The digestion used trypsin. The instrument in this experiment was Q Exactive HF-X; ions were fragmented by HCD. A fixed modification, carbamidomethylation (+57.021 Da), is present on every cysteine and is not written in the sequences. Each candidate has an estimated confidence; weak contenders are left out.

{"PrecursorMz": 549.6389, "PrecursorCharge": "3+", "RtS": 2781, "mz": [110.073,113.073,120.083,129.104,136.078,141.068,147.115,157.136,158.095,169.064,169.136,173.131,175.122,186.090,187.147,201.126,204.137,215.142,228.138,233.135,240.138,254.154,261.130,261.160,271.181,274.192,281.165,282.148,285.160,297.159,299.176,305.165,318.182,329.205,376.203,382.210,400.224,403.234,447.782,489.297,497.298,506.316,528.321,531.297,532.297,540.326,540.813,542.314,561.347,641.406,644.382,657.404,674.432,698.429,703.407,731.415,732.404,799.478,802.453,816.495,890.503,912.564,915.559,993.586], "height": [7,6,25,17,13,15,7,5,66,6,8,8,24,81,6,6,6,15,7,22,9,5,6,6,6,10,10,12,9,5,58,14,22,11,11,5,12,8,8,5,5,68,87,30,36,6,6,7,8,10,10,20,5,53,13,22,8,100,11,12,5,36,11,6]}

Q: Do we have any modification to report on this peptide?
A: Affirmative: oxidation on M1.

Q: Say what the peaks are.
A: y1-NH3 (158.10), y1 (175.12), a2 (233.14), b2 (261.13), y2 (274.19), y3 (403.23), y4 (531.30), y5 (644.38), y6 (731.42), y7 (802.45)

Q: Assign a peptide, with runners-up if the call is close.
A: M(+15.99)ILDKDLASIQEVR (confident)